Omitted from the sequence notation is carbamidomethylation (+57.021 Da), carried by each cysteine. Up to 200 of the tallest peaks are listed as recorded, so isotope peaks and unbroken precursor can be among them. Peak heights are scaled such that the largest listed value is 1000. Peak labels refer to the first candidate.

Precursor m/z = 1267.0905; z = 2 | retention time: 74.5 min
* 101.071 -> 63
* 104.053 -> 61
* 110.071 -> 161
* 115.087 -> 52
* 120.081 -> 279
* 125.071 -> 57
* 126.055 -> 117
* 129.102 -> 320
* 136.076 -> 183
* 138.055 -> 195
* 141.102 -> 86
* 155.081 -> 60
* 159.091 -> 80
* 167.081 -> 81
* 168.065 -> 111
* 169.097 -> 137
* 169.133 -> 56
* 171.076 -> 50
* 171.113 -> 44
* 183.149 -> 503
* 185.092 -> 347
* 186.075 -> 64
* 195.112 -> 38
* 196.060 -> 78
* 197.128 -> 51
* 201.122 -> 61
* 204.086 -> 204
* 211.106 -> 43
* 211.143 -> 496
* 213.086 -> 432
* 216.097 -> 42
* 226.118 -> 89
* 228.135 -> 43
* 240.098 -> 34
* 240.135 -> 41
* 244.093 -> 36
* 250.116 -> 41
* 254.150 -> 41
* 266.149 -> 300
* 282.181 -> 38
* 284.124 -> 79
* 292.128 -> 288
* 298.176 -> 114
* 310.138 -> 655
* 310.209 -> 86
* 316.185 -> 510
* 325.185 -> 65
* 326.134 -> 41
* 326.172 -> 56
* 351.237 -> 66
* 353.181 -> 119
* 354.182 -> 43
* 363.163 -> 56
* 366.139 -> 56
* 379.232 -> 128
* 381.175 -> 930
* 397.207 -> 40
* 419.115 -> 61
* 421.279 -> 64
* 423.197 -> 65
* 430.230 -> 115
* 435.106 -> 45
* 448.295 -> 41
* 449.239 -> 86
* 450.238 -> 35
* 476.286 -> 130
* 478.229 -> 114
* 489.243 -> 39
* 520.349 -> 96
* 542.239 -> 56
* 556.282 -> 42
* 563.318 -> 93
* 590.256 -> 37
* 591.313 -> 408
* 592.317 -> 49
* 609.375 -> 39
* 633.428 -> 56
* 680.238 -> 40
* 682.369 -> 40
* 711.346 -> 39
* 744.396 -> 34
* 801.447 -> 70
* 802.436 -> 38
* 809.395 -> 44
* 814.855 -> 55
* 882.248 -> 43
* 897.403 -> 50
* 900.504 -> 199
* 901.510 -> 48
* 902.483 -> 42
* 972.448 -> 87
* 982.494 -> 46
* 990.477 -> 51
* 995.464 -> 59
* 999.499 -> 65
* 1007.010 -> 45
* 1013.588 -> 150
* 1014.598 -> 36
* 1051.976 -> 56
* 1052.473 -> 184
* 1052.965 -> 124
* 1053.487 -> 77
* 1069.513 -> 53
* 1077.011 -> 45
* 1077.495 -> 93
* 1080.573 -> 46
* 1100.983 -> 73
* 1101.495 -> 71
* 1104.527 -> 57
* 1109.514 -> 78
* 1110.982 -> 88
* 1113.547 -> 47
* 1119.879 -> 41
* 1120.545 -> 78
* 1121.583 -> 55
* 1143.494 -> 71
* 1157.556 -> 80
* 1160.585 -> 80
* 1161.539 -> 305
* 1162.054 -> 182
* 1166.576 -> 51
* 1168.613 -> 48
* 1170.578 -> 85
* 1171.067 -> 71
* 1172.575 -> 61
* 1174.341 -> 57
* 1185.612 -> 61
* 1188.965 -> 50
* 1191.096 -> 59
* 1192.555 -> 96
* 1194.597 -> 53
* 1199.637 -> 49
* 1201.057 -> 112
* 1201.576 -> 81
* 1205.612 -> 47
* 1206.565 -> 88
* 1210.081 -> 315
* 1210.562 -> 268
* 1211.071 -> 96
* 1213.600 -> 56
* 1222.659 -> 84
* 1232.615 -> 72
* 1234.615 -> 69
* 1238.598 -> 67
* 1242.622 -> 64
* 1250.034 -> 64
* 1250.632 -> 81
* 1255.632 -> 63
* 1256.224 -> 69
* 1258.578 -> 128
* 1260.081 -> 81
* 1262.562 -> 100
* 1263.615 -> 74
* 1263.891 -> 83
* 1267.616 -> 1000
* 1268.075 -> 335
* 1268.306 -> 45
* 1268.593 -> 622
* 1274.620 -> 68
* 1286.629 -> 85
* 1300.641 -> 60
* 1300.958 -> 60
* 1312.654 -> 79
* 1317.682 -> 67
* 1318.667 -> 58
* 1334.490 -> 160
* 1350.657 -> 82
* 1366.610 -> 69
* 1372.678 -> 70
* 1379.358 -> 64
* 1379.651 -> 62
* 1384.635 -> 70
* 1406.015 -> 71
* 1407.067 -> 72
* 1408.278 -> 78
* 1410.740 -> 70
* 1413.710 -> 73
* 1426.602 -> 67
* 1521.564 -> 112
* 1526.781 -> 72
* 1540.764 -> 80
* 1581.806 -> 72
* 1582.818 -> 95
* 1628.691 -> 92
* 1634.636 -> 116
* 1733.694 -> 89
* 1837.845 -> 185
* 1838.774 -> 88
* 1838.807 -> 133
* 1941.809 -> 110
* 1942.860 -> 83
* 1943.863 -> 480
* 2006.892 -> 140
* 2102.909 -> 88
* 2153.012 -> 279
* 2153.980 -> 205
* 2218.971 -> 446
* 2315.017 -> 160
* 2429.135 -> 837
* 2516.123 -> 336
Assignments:
mz,ion
104.053,imm. M
110.071,imm. H
159.091,imm. W
185.092,a2
201.122,y2-H2O
213.086,b2
266.149,internal-PPA
282.181,internal-APL
292.128,b3-H2O
298.176,y3-H2O
310.138,b3
310.209,internal-PLV
316.185,y3
325.185,internal-NPL
353.181,a4
354.182,a4 iso1
363.163,b4-H2O
379.232,internal-PAPL
381.175,b4
421.279,internal-PLPL
430.230,y4
476.286,internal-PPAPL
478.229,b5
520.349,internal-PLPLV
563.318,a6
590.256,y5
591.313,b6
592.317,b6 iso1
609.375,internal-PLVIW
633.428,internal-PLPLVI
801.447,b8
900.504,b9
901.510,b9 iso1
972.448,b18++
1013.588,b10
1014.598,b10 iso1
1052.473,b19++
1077.011,y19++
1100.983,b20-NH3++
1109.514,b20++
1201.057,y22-NH3++
1258.578,p-NH3++
1334.490,y12
1581.806,b15
1582.818,b15 iso1
1942.860,y17
2153.012,y19
2315.017,b21
Proposed sequence: DPPAPLPLVIWHGMGDSCCNPLS (very high)
Theoretical neutral mass: 2532.1600 Da
Share of listed intensity explained: 32%
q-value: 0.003
Protein match: Palmitoyl-protein thioesterase 1 (PPT1, P50897)
Order not shown by the fragments: D1-P2, P7-L8, H12-G15, D16-C18, L22-S23

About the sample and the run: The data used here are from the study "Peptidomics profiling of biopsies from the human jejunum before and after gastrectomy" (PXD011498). Taxonomy: Homo sapiens. The study asks whether the peptide hormone content of the human jejunum changes after total gastrectomy, which could explain the raised plasma GLP-1 and PYY seen after surgery. Jejunal biopsies taken at surgery were compared with endoscopic biopsies from the same site after surgery, using intact-peptide LC-MS/MS. Sample details: material: jejunum biopsy tissue; extract: peptides, guanidine HCl homogenate, acetonitrile precipitation, HLB solid phase extraction, reduced and alkylated. The samples were not digested with a protease. Spectra were acquired on Q Exactive.